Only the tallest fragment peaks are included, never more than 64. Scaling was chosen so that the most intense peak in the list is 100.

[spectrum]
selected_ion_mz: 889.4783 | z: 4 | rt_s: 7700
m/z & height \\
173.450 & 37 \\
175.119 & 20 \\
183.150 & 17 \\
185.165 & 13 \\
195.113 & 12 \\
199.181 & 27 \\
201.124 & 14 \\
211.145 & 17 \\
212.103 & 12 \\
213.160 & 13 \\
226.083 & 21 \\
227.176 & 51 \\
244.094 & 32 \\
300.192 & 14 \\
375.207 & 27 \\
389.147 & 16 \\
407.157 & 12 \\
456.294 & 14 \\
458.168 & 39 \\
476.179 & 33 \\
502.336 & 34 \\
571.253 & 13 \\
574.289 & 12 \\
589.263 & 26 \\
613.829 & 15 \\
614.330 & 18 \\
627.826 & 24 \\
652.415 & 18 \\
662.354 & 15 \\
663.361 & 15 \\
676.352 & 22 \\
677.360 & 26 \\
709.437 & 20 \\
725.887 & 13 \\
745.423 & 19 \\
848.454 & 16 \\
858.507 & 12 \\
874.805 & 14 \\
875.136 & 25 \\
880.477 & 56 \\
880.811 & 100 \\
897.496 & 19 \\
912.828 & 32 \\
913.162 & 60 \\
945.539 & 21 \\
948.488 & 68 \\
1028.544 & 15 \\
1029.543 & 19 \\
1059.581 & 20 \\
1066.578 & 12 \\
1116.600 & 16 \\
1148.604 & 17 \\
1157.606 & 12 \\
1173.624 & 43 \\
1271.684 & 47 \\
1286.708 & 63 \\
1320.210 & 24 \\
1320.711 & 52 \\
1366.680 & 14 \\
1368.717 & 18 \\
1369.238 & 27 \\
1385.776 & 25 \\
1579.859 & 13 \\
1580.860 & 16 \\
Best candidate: ENYSIVIPPPNVTGILHMGHVLNNSIQDTLIR
Reliability: almost certain, 99%
Calculated monoisotopic mass: 3553.8715 Da; Bonds covered: 16 of 31; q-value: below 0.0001; Observed mass: 3553.884 Da; Order not shown by the fragments: E1-N2, S4-I7, P10-V12, T13-M18, G19-H20, Q27-D28, T29-I31
Peak identities: 880.811 [y24+++ iso1], 1286.708 [y11], 913.162 [y25+++ iso1], 880.477 [y24+++], 1320.711 [y24++ iso1], 1271.684 [y23++], 1173.624 [y10], 502.336 [y4], 476.179 [b4-H2O], 912.828 [y25+++], 244.094 [b2], 589.263 [b5-H2O], 1385.776 [y12], 1320.210 [y24++], 226.083 [b2-H2O], 945.539 [y8], 1059.581 [y9], 175.119 [y1], 745.423 [y6], 1580.860 [y14 iso1], 1116.600 [y20++], 389.147 [b3-H2O], 300.192 [SIV internal], 1579.859 [y14], 407.157 [b3], 858.507 [y7]

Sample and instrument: The biological source of the sample is Fusobacterium nucleatum subsp. nucleatum ATCC 23726. The sample: strain: ATCC 23726; material: cells; genome: NZ_CP028109.1. Enzymatic digestion was performed using trypsin. Measured on Orbitrap Fusion (HCD).